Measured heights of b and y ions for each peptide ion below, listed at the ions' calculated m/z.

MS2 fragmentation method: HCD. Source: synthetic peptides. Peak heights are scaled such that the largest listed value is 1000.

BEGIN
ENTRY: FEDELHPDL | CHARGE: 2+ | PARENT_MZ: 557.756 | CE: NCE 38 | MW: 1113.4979
m/e	relative abundance	ion
132.102	179	y1
247.129	169	y2
277.118	389	b2
344.182	1000	y3
362.187	148	y6²⁺
392.145	166	b3
481.241	365	y4
521.188	53	b4
594.325	88	y5
723.367	98	y6
838.394	344	y7
967.437	196	y8
END

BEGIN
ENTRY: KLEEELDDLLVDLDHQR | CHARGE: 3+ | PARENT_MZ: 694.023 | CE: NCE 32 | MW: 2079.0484
m/e	relative abundance	ion
175.119	83	y1
220.622	82	y3²⁺
242.186	53	b2
278.135	14	y4²⁺
303.178	116	y2
334.677	114	y5²⁺
371.229	50	b3
392.191	132	y6²⁺
440.236	394	y3
441.725	299	y7²⁺
486.730	64	b8²⁺
498.267	132	y8²⁺
500.271	40	b4
543.272	35	b9²⁺
554.809	34	y9²⁺
555.263	268	y4
599.814	15	b10²⁺
612.323	45	y10²⁺
629.314	92	b5
668.347	375	y5
669.836	35	y11²⁺
726.378	34	y12²⁺
742.398	76	b6
783.374	1000	y6
790.899	45	y13²⁺
855.421	60	y14²⁺
857.425	87	b7
882.443	922	y7
919.942	145	y15²⁺
972.452	659	b8
976.484	137	y16²⁺
995.527	266	y8
1085.536	648	b9
1108.611	35	y9
1198.620	262	b10
1223.638	42	y10
1297.689	14	b11
1338.665	48	y11
1412.716	33	b12
END

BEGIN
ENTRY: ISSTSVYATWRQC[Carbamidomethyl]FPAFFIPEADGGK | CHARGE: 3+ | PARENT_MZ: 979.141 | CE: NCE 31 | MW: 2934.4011
m/e	relative abundance	ion
147.113	36	y1
201.123	99	b2
204.134	23	y2
261.156	190	y3
337.161	21	y7²⁺
376.183	71	y4
447.220	120	y5
476.235	16	b5
575.304	20	b6
624.817	41	y12²⁺
673.315	1000	y7
786.399	145	y8
844.398	16	b14²⁺
920.446	41	y16²⁺
933.468	131	y9
1013.486	60	y17²⁺
1064.010	72	y18²⁺
1080.536	85	y10
1099.528	104	y19²⁺
1151.573	43	y11
1181.060	154	y20²⁺
1230.594	45	y21²⁺
1248.626	160	y12
1252.632	25	b11
1274.110	63	y22²⁺
1324.634	28	y23²⁺
1368.150	31	y24²⁺
1411.666	48	y25²⁺
1687.790	31	b14
END

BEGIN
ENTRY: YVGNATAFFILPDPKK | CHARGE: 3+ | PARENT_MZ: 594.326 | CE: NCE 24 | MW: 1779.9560
m/e	relative abundance	ion
147.113	60	y1
263.139	291	b2
292.674	69	y5²⁺
320.160	42	b3
349.216	53	y6²⁺
372.261	201	y3
479.292	26	y8²⁺
505.241	27	b5
552.826	18	y9²⁺
584.340	524	y5
606.288	27	b6
638.869	61	y11²⁺
674.387	65	y12²⁺
677.325	50	b7
697.424	238	y6
731.409	58	y13²⁺
759.919	1000	y14²⁺
809.454	106	y15²⁺
810.508	175	y7
824.394	65	b8
957.577	123	y8
971.462	103	b9
1084.546	42	b10
1104.645	65	y9
1175.682	37	y10
END

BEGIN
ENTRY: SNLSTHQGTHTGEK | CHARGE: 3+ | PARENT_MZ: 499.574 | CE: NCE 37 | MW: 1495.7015
m/e	relative abundance	ion
147.113	291	y1
167.092	62	y3²⁺
202.082	1000	b2
276.155	72	y2
286.145	46	y5²⁺
315.166	70	b3
333.177	277	y3
434.225	426	y4
497.739	466	y9²⁺
548.263	167	y10²⁺
571.283	218	y5
582.773	81	b11²⁺
591.779	218	y11²⁺
640.305	39	b6
648.321	119	y12²⁺
672.331	66	y6
729.353	491	y7
857.411	245	y8
994.470	104	y9
1095.518	38	y10
1182.550	17	y11
END

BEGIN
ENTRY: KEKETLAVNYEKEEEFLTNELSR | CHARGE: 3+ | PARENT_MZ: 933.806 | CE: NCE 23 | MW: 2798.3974
m/e	relative abundance	ion
175.119	257	y1
258.145	200	b2
262.151	333	y2
375.235	162	y3
386.240	235	b3
618.321	449	y5
653.338	238	b11²⁺
717.385	466	b12²⁺
719.368	819	y6
729.414	172	b6
747.875	341	y12²⁺
781.907	639	b13²⁺
800.451	148	b7
832.452	627	y7
846.428	511	b14²⁺
893.928	201	y14²⁺
899.520	237	b8
910.949	1000	b15²⁺
950.950	325	y15²⁺
979.521	574	y8
984.483	798	b16²⁺
1000.484	164	y16²⁺
1036.003	356	y17²⁺
1041.026	788	b17²⁺
1091.549	375	b18²⁺
1092.545	196	y18²⁺
1108.563	363	y9
1143.068	387	y19²⁺
1207.590	332	y20²⁺
1237.606	251	y10
1271.637	461	y21²⁺
1305.668	134	b11
1336.158	244	y22²⁺
1366.649	214	y11
END